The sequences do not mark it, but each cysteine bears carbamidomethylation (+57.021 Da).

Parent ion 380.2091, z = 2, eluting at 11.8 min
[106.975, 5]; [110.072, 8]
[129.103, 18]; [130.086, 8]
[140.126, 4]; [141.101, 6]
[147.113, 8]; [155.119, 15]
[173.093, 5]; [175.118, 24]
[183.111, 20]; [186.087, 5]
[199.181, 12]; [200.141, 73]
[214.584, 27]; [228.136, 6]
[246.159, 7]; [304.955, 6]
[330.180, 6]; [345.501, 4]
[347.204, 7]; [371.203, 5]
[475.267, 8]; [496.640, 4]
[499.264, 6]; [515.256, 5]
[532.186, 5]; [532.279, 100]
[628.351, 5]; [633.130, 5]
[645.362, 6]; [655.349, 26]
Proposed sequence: NLGQTAR, near certain, 99%
PTMs: none
Formula: C30H54N12O11
Calculated monoisotopic mass: 758.4035 Da
Matched intensity: 58%
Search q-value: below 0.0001
From protein: Protein translocase subunit SecD (secD, P9WGP1)
Location: 109-115
Measured neutral mass: 758.404 Da
Matched peaks: internal TA = 173.093 | y1+ = 175.118 | internal GQ = 186.087 | a2+ = 200.141 | b2+ = 228.136 | y2+ = 246.159 | y3-NH3+ = 330.180 | y3+ = 347.204 | prec-H2O++ = 371.203 | y4+ = 475.267 | y5-NH3+ = 515.256 | y5+ = 532.279 | y6-NH3+ = 628.351 | y6+ = 645.362

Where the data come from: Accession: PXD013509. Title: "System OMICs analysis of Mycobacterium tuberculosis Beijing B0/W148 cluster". The origin of the sample is Mycobacterium tuberculosis. Proteogenomic and multi-omics characterisation of Mycobacterium tuberculosis strain RUS_B0, a representative of the Beijing B0/W148 cluster, compared with reference strain H37Rv. Label-free proteomics of cultured cells was combined with genome and RNA-seq data to find expression differences, correct gene start sites and identify new genes; the H37Rv proteome came from a separate dataset. Sample details: material: cells; medium: Middlebrook 7H9 with OADC; extract: whole-cell lysate, in-gel trypsin digest. The peptides come from proteins digested with trypsin. Mass spectrometer used: Q Exactive.